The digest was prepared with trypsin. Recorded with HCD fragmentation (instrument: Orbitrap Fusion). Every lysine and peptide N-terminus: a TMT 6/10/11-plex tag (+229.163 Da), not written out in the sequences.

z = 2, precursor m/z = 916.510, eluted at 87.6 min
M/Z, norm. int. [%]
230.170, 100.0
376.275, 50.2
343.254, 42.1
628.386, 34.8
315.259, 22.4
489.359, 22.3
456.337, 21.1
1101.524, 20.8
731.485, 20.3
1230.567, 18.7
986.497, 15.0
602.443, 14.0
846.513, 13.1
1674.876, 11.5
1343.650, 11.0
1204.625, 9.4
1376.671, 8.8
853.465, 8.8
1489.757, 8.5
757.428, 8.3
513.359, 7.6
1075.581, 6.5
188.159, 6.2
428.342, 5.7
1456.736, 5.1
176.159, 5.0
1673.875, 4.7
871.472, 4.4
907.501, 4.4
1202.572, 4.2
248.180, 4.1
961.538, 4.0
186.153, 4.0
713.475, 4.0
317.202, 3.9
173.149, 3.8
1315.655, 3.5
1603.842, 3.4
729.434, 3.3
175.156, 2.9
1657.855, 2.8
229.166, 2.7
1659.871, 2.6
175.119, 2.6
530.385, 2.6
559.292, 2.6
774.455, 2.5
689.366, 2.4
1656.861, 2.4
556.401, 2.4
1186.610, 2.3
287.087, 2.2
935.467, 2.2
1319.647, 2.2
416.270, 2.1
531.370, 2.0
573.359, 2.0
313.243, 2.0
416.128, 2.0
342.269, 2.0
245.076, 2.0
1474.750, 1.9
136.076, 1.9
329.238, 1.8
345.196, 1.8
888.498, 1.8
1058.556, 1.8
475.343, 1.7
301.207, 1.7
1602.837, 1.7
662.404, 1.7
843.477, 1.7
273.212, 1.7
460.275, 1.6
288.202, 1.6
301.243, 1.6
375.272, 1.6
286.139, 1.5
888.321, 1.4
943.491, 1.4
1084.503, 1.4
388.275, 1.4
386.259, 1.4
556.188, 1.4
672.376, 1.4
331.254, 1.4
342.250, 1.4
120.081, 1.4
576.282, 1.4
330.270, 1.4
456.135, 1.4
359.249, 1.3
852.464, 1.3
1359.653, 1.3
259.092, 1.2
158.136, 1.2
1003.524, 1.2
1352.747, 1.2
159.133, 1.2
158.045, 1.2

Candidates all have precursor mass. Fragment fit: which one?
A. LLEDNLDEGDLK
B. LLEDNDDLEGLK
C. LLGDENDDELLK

The answer is LLGDENDDELLK, option C. Matching b and y ions: 8 for A, 8 for B and 22 for C.

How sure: confident, 99%
Peaks accounted for:
* 230.17 = intact tag
* 376.28 = y1+
* 343.25 = b1+
* 628.39 = b4+
* 315.26 = a1+
* 489.36 = y2+
* 456.34 = b2+
* 1101.52 = b8+
* 731.49 = y4+
* 1230.57 = b9+
* 986.50 = b7+
* 602.44 = y3+
* 846.51 = y5+
* 1343.65 = b10+
* 1204.63 = y8+
* 1376.67 = y10+
* 853.47 = b6-H2O+
* 1489.76 = y11+
* 757.43 = b5+
* 513.36 = b3+
* 1075.58 = y7+
* 428.34 = a2+
* 1456.74 = b11+
* 871.47 = b6+
* 907.50 = prec-H2O++
* 1202.57 = a9+
* 961.54 = y6+
* 713.48 = y4-H2O+
* 1315.66 = a10+
* 729.43 = a5+
* 1186.61 = y8-H2O+
* 1319.65 = y9+
* 245.08 = internal DE
* 1058.56 = y7-NH3+
* 843.48 = a6+
* 286.14 = internal LGD
* 1084.50 = b8-NH3+
* 359.25 = y1-NH3+
* 1359.65 = y10-NH3+